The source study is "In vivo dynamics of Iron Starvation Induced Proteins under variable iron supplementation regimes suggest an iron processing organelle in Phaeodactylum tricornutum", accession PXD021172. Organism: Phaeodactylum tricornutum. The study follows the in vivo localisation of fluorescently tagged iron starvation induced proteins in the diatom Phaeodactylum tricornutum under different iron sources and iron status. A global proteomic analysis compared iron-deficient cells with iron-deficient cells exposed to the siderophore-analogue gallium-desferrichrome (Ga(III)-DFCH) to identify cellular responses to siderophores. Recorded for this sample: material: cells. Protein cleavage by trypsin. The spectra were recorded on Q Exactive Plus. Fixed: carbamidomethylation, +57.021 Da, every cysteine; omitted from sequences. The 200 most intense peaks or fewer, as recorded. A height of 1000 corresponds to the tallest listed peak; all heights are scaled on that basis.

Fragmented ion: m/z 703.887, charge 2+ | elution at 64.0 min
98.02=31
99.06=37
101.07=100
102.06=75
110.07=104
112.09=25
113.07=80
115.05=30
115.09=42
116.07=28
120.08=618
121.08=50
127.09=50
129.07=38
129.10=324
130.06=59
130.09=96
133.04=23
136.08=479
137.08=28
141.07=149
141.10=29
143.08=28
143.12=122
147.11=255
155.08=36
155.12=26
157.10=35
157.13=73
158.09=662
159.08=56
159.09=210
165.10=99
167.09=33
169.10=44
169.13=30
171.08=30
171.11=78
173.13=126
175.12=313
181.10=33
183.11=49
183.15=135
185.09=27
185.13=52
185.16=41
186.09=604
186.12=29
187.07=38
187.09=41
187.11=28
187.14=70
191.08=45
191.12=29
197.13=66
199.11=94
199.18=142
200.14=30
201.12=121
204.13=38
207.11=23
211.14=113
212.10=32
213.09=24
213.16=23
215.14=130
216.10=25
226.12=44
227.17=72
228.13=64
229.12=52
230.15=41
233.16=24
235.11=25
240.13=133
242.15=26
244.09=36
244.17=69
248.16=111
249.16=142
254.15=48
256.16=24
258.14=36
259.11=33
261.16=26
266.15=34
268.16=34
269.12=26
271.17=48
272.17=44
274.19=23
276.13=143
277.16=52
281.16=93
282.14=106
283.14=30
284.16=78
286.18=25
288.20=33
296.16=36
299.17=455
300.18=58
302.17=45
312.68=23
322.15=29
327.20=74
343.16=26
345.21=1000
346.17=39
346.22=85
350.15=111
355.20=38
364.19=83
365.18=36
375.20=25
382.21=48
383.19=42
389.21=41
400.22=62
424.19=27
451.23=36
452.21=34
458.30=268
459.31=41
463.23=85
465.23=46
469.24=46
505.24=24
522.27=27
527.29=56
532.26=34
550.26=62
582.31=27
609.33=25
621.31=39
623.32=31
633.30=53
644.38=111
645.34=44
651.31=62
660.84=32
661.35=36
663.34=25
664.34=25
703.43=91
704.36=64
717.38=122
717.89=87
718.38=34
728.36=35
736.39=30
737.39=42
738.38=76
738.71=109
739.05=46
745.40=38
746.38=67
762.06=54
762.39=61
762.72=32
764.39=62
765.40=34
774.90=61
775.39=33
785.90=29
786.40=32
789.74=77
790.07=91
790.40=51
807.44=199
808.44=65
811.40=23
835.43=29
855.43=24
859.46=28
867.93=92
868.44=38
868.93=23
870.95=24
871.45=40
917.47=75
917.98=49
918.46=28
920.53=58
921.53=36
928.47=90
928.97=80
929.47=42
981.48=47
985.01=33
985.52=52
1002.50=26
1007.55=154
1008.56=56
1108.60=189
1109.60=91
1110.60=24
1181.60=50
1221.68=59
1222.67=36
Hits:
* NALTSIYWLPTK | confident
Modified residues: none
Calculated monoisotopic mass: 1405.7606 Da
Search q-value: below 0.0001
Stretches of unproven order: N1-A2
Peaks accounted for: y1-H2O 129.10; y1-NH3 130.09; imm Y 136.08; imm Y isotope 137.08; y1 147.11; int. AL-CO 157.13; a2 158.09; imm W 159.09; int. PT-CO 171.11; int. SI-CO 173.13; int. PT-H2O 181.10; int. SI-H2O 183.11; int. LP-CO 183.15; int. AL 185.13; b2 186.09; b2 isotope 187.09; int. LT-CO 187.14; int. LT-H2O 197.13; int. PT 199.11; int. SI 201.12; int. LP 211.14; int. LT 215.14; y2-H2O 230.15; y2 248.16; int. IY-CO 249.16; int. ALT-H2O 268.16; a3 271.17; int. IY 277.16; b3-H2O 281.16; b3-NH3 282.14; int. LTS-H2O 284.16; int. ALT 286.18; b3 299.17; b3 isotope 300.18; int. LTS 302.17; int. YW-CO 322.15; y3-H2O 327.20; y3 345.21; int. SIY-H2O 346.17; y3 isotope 346.22; int. YW 350.15; int. SIY 364.19; b4-H2O 382.21; b4-NH3 383.19; b4 400.22; y4 458.30; int. IYW 463.23; int. TSIY 465.23; b5-H2O 469.24; int. SIYW 550.26; y5 644.38; y6 807.44; y6 isotope 808.44; y7 920.53; y7 isotope 921.53; y8 1007.55; y8 isotope 1008.56; y9 1108.60; y9 isotope 1109.60; y9 2nd isotope 1110.60; y10 1221.68